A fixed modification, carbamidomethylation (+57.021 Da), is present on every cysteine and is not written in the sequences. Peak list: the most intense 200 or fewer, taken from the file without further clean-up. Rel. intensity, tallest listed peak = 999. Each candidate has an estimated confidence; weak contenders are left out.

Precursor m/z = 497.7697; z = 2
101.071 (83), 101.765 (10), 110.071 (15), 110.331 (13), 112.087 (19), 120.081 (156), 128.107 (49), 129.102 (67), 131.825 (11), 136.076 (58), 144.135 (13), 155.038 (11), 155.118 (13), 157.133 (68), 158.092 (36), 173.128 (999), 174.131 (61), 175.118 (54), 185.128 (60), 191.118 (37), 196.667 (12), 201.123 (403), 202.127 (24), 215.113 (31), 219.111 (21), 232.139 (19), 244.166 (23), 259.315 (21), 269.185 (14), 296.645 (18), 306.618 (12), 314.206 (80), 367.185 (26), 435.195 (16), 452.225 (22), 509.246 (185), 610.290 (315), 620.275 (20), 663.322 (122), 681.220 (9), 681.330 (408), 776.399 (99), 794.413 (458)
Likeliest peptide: TVLATGGYGR - very high
PTMs: none
Calculated monoisotopic mass: 993.5243 Da
Protein: Succinate dehydrogenase [ubiquinone] flavoprotein subunit, mitochondrial (DASC09_063460, A0AAV5QX09)
Location: 249-258
Measured neutral mass: 993.525 Da
Order not shown by the fragments: T1-V2, G7-Y8
Ion assignments:
| m/z | ion |
|---|---|
| 173.128 | a2+ |
| 794.413 | y8+ |
| 681.330 | y7+ |
| 201.123 | b2+ |
| 610.290 | y6+ |
| 509.246 | y5+ |
| 663.322 | y7-H2O+ |
| 776.399 | y8-H2O+ |
| 314.206 | b3+ |
| 157.133 | internal LA-CO |
| 174.131 | a2+ isotope |
| 185.128 | internal LA |
| 136.076 | imm. Y |
| 175.118 | y1+ |
| 158.092 | y1-NH3+ |
| 215.113 | y2-NH3+ |
| 202.127 | b2+ isotope |
| 452.225 | y4+ |
| 232.139 | y2+ |
| 112.087 | imm. R-NH3 |
| 296.645 | y6-H2O++ |
| 435.195 | y4-NH3+ |

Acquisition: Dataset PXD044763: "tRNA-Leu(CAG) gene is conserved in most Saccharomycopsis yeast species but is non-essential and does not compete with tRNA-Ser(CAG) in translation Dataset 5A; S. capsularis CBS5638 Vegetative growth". The sample was sourced from Saccharomycopsis capsularis. Cells scraped from YPD agar; Preomics iST lysis, LysC/trypsin digestion, with or without iST column fractionation; C18 nanoLC (60 or 180 min gradient) on Q Exactive, data-dependent top-12 HCD. Sample conditions: strain: CBS5638; material: cells; time: 3 days (vegetative growth); medium: YPD agar. Digest: trypsin. The instrument was Q Exactive. These are deconvoluted peaks, so an ion of higher charge, the precursor included, can appear at its 1+ m/z.